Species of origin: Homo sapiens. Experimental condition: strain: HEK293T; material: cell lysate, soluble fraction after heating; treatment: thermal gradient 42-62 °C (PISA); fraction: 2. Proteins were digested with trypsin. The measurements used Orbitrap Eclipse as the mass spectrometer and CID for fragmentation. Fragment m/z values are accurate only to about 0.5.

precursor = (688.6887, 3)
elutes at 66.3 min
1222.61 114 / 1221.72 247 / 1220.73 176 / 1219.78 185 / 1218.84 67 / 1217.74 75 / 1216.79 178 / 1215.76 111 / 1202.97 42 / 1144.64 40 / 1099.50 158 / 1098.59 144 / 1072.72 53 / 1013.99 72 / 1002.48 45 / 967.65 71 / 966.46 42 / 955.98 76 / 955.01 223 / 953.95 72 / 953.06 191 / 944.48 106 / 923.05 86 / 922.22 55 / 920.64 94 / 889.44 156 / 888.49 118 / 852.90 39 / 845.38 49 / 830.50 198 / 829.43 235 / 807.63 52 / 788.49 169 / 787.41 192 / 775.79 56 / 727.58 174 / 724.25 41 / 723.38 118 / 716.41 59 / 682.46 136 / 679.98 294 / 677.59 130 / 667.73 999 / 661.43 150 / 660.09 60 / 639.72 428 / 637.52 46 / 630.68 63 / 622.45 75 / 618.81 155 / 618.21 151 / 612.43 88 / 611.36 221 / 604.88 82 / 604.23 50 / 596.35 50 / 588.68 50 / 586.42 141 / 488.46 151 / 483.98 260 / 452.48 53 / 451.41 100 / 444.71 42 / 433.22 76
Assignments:
451.41  y1
611.36  y2
682.46  y3
829.43  y4
966.46  y5
483.98  y5^2+
639.72  y8^2+
787.41  b4
888.49  b5
1098.59  b7
618.21  b8^2+
727.58  b10^2+
612.43  y2 13C
ID: (tmtpro)-M(ox)GYDTPLHFAC(cam)K(tmtpro) [99%]
Formula: C80[13C]14H144N18[15N]4O25S2 | Precursor mass error: -1.1 ppm | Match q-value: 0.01 | From protein: Ankyrin repeat and LEM domain-containing protein 2 (ANKLE2, Q86XL3) | Location: 410-421 | Species: Homo sapiens | Neutral mass: 2063.044 Da | Residues whose order the peaks leave open: M1-D4, P6-L7